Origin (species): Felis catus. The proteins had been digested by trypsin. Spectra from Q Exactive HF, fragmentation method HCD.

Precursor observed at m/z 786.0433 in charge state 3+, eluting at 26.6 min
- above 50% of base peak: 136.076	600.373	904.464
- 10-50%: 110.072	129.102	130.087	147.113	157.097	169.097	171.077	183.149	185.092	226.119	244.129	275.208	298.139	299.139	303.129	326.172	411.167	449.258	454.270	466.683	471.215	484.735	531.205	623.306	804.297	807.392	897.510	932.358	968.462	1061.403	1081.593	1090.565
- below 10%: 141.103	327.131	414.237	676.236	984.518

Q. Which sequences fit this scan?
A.
- M(ox)EFHDQQELTPSPAEPLDKK (confident, 99%)

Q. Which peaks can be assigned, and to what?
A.
600.37 → y5
129.10 → y1-H2O
897.51 → y8
1081.59 → y10
298.14 → int PAE
1061.40 → b8
275.21 → y2
326.17 → int PLD
147.11 → y1
454.27 → int PLDK
466.68 → b7++
932.36 → b7
623.31 → int PAEPLD
130.09 → y1-NH3
804.30 → b6
531.21 → b8++
110.07 → Imm-H
449.26 → y8++
676.24 → b5

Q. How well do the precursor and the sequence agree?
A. Against the calculated m/z of 786.0424, the error is +1.2 ppm.